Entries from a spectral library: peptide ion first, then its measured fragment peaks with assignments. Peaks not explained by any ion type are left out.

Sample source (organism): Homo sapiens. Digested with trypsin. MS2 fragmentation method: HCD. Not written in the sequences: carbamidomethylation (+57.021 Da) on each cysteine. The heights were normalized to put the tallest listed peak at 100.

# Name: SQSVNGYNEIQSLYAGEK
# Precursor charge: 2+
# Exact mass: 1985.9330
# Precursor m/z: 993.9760
|| Product m/z || abundance % || Annotation ||
|| 1585.750 || 66 || y14 ||
|| 1568.734 || 14 || y14-NH3 ||
|| 1471.694 || 42 || y13 ||
|| 1414.690 || 22 || y12 ||
|| 1251.622 || 65 || y11 ||
|| 1137.577 || 28 || y10 ||
|| 1008.534 || 34 || y9 ||
|| 985.458 || 13 || prec-NH3^2+ ||
|| 895.451 || 53 || y8 ||
|| 878.425 || 14 || y8-NH3 ||
|| 767.393 || 56 || y7 ||
|| 680.360 || 18 || y6 ||
|| 573.258 || 11 || b6 ||
|| 567.276 || 60 || y5 ||
|| 556.234 || 18 || b6-NH3 ||
|| 404.214 || 56 || y4 ||
|| 384.188 || 46 || b4-H2O ||
|| 335.135 || 12 || internal NGY ||
|| 333.176 || 49 || y3 ||
|| 303.130 || 48 || b3 ||
|| 285.119 || 75 || b3-H2O ||
|| 216.098 || 100 || b2 ||
|| 199.071 || 11 || b2-NH3 ||
|| 187.107 || 11 || internal SV ||
|| 159.113 || 11 || internal SV-CO ||
|| 147.113 || 16 || y1 ||
|| 136.076 || 26 || Y immonium ||
|| 129.102 || 13 || y1-H2O ||
Probability correct: 0.99

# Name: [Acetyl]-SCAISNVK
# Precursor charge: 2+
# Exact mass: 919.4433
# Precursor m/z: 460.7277
|| Product m/z || abundance % || Annotation ||
|| 791.410 || 17 || y7 ||
|| 631.376 || 100 || y6 ||
|| 560.340 || 49 || y5 ||
|| 451.726 || 31 || prec-H2O^2+ ||
|| 447.257 || 82 || y4 ||
|| 430.225 || 11 || y4-NH3 ||
|| 386.207 || 13 || internal AISN ||
|| 361.119 || 8 || b3 ||
|| 360.225 || 23 || y3 ||
|| 343.198 || 8 || y3-NH3 ||
|| 343.108 || 9 || b3-H2O ||
|| 315.166 || 11 || internal ISN ||
|| 301.152 || 16 || internal SNV ||
|| 290.081 || 23 || b2 ||
|| 272.070 || 24 || b2-H2O ||
|| 262.086 || 18 || a2 ||
|| 246.181 || 27 || y2 ||
|| 147.113 || 30 || y1 ||
|| 133.043 || 26 || C(cam) immonium ||
|| 130.086 || 22 || y1-NH3 ||
|| 129.102 || 43 || y1-H2O ||
|| 102.055 || 45 || a1 ||
Probability correct: 0.99